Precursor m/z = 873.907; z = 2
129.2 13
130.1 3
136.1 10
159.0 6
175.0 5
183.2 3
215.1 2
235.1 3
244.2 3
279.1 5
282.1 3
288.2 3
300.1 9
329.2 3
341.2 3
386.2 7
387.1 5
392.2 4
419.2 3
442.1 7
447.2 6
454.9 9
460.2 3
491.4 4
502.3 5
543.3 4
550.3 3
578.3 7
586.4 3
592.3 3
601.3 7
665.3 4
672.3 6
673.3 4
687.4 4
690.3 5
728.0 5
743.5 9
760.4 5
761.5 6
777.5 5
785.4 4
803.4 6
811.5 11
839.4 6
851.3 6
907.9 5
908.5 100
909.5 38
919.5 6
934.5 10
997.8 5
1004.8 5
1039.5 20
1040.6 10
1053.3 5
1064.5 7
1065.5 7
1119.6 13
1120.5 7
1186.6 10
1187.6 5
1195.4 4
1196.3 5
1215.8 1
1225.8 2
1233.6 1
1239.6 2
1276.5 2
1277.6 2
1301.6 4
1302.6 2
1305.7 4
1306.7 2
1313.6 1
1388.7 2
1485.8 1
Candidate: SSSPSDFMPPLSQGPGR
Confidence: almost certain
Calculated mass: 1745.8043 Da
Bonds covered: 11 of 16
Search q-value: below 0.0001
From protein: Ubiquitin carboxyl-terminal hydrolase 54 (Usp54, Q8BL06)
Location: 1111-1127
Order not shown by the fragments: P10-L11, P15-R17
Peak identities:
329.2 → y3
386.2 → y4
601.3 → y6
811.5 → y8
908.5 → y9
454.9 → y9²⁺
1039.5 → y10
1186.6 → y11
1301.6 → y12
1388.7 → y13
1485.8 → y14
743.5 → y14²⁺
839.4 → b8
1233.6 → b12
215.1 → y2-NH3
244.2 → b3-H2O
341.2 → b4-H2O
543.3 → b6-H2O
690.3 → b7-H2O
909.5 → y9 M+1
1040.6 → y10 M+1
1187.6 → y11 M+1
1302.6 → y12 M+1

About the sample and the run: In terms of species, the sample is from Mus musculus. Sample conditions: strain: TX1072 female embryonic stem cell line or derived clone; material: embryonic stem cell nuclear extract; extract: anti-FLAG immunoprecipitation, on-bead digest. The peptides come from proteins digested with trypsin. Fragmentation: HCD; instrument: Orbitrap Fusion. Expect fragment mass errors of up to 0.5 m/z.